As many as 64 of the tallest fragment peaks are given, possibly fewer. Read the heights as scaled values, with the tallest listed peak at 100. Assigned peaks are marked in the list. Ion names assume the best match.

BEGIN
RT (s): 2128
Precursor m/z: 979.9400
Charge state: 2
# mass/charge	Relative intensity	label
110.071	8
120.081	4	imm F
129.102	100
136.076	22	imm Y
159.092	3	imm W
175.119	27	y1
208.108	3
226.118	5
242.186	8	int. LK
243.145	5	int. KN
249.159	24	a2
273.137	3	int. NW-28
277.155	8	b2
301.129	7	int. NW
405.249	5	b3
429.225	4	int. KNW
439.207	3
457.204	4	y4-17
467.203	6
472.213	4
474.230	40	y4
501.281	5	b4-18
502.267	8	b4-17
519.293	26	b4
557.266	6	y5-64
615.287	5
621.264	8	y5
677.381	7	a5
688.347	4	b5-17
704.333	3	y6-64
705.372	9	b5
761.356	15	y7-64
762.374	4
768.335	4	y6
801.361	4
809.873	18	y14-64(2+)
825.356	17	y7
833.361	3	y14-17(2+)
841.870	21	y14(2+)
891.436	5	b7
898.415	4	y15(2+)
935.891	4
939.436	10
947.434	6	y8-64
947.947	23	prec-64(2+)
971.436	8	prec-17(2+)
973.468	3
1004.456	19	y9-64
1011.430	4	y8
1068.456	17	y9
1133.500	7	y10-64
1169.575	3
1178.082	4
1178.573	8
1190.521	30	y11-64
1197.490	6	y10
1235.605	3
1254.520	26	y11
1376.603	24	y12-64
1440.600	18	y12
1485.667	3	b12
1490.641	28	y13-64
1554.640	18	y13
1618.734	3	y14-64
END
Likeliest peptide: YLKNWGEGWGFM[Oxidation]PSDR
Confidence in the match: 0.90
Chemical formula: C90H123N23O25S
Monoisotopic mass: 1957.8781 Da
Precursor error: -6.5 ppm
Observed mass: 1957.865 Da
Order taken from the database: P13-D15

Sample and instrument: Taxonomy: Homo sapiens. The sample: material: urine; clinical group: healthy; extract: protein fraction (ultrafiltration retentate, digested); fraction: fraction 7-9; method: LC-MS/MS, Q Exactive. Fragmentation = HCD.